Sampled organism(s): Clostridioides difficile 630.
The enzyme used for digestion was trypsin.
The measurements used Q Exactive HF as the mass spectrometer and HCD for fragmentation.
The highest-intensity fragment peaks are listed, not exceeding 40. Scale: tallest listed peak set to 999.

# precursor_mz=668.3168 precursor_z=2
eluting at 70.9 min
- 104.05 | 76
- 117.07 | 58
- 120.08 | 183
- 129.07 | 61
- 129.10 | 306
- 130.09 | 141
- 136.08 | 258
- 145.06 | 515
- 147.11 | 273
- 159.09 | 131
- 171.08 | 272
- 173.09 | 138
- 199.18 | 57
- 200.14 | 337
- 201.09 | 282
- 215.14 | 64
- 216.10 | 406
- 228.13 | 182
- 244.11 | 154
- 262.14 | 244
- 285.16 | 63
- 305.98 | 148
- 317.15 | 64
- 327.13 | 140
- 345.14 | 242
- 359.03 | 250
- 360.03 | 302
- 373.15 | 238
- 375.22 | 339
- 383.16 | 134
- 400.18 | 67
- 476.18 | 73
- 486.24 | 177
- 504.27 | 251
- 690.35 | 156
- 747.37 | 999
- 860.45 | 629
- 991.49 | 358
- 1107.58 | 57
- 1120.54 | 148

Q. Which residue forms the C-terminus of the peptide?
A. Residue: lysine (K).

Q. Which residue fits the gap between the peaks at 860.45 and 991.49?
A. The separation is 131.04, consistent with methionine (M) at residue mass 131.04.

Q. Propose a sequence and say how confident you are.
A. SGAEMLGWELDK
Probability: 99%

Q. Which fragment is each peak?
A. {"104.05": "imm(M)", "117.07": "a2", "129.07": "int. GA", "129.10": "y1-H2O", "130.09": "y1-NH3", "145.06": "b2", "147.11": "y1", "159.09": "imm(W)", "173.09": "int. AE-CO", "201.09": "int. AE", "216.10": "b3", "244.11": "int. GW", "262.14": "y2", "317.15": "a4", "327.13": "b4-H2O", "345.14": "b4", "373.15": "int. GWE", "375.22": "y3", "476.18": "b5", "504.27": "y4", "690.35": "y5", "747.37": "y6", "860.45": "y7", "991.49": "y8", "1120.54": "y9"}

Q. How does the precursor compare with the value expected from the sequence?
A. The calculated value is m/z 668.3161, and the resulting error is +1.0 ppm.

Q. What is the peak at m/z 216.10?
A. m/z 216.10: b3, the first 3 residues (SGA), charge 1+.